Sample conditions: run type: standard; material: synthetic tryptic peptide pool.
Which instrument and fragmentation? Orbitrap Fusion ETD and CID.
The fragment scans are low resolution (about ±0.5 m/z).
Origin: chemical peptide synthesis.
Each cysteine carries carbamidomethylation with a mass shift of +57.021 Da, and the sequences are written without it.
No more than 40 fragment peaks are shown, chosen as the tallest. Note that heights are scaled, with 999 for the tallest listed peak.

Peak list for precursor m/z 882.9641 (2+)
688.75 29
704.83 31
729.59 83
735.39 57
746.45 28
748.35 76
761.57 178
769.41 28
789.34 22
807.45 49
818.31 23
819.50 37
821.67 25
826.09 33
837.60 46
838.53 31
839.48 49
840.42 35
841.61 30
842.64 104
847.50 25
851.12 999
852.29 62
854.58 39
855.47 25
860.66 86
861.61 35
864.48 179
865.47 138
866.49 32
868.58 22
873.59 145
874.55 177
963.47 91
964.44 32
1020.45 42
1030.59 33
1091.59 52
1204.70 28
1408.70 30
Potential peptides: {"NEIGM(ox)LKVEFQALEK": "secure"}
Molecular formula: C78H129N19O25S
Mass error: +0.5 ppm
Cleavages seen: 8 of 14
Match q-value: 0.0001
Neutral mass: 1763.914 Da
Residues whose order the peaks leave open: G4-M5, F10-K15
Fragment annotation: 704.83 = y12²⁺; 735.39 = y6; 761.57 = y13²⁺; 826.09 = y14²⁺; 847.50 = y7-NH3; 864.48 = y7; 963.47 = y8; 964.44 = y8 M+1; 1030.59 = b9; 1091.59 = y9; 1204.70 = y10; 1408.70 = y12